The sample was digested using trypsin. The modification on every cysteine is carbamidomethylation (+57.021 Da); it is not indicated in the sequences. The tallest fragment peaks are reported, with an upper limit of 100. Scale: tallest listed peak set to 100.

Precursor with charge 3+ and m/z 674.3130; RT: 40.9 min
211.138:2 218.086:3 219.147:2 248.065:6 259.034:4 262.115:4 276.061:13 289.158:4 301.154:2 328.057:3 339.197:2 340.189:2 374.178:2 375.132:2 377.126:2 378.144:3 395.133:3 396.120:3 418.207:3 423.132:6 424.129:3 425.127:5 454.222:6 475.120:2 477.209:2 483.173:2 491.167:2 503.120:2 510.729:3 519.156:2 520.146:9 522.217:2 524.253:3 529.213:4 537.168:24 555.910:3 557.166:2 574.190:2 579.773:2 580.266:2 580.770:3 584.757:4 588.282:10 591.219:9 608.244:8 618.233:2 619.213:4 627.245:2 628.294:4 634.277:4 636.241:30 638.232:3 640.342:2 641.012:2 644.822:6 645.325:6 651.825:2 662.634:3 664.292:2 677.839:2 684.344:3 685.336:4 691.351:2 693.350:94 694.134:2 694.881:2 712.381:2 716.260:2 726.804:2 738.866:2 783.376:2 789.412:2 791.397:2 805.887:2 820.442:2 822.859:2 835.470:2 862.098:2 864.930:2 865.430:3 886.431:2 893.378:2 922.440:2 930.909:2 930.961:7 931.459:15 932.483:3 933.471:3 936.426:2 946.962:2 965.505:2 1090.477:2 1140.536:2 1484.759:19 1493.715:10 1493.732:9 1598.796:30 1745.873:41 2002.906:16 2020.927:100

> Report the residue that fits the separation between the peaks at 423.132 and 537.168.
Between the peaks lies a gap of 114.036, matching asparagine (N), for which the residue mass is 114.043.

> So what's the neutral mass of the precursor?
2019.917 Da, the result of (m/z minus 1.00728) times 3.

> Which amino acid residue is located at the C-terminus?
R, arginine.

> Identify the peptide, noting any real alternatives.
#1 CDFNVPLQDGKITDENR	firm

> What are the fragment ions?
248.065 (a2) | 262.115 (int(FN)) | 276.061 (b2) | 289.158 (y2) | 374.178 (y6++) | 395.133 (a3) | 418.207 (y3) | 423.132 (b3) | 519.156 (b4-H2O) | 520.146 (b4-NH3) | 524.253 (y9++) | 537.168 (b4) | 579.773 (y10-NH3++) | 588.282 (y10++) | 608.244 (a5) | 618.233 (b5-H2O) | 619.213 (b5-NH3) | 634.277 (y5) | 636.241 (b5) | 644.822 (y11++) | 645.325 (y11++ isotope) | 684.344 (y12-H2O++) | 685.336 (b12-H2O++) | 693.350 (y12++) | 716.260 (b6-NH3) | 791.397 (y14-NH3++) | 864.930 (y15-NH3++) | 865.430 (y15-NH3++ isotope) | 922.440 (y16-NH3++) | 930.961 (y16++) | 931.459 (y16++ isotope) | 932.483 (y8) | 1484.759 (y13) | 1598.796 (y14) | 1745.873 (y15) | 2020.927 (prec)

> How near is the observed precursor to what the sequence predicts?
The calculated m/z equals 674.3179; accordingly, the error equals -7.3 ppm.

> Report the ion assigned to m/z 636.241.
At m/z 636.241: b5, corresponding to the first 5 residues (CDFNV), charge 1+.